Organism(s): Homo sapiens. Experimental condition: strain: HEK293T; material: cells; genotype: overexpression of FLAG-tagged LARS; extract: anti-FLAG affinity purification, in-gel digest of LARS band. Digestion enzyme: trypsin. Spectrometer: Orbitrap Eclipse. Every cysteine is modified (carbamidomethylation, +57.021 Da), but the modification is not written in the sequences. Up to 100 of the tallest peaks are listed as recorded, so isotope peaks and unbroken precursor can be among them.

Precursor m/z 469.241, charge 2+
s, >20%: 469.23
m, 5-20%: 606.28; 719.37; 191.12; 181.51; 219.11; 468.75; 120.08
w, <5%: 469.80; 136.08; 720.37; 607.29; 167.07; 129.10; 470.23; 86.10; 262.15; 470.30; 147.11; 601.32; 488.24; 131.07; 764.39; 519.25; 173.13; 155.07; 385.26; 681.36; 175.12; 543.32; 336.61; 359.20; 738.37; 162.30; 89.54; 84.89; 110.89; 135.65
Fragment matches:
imm L/I	86.10
imm F	120.08
y(1)	175.12
a(2)	191.12
b(2)	219.11
y(2)	262.15
y(4)	519.25
y(5)	606.28
y(5)+i	607.29
y(6)	719.37
y(6)+i	720.37
Candidate: AFLSQESR
Certainty: firm
Modified residues: none; Share of listed intensity explained: 28%; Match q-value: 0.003; From protein: Nucleoplasmin-3 (NPM3, O75607); Residues: 10-17; Precursor neutral mass: 936.467 Da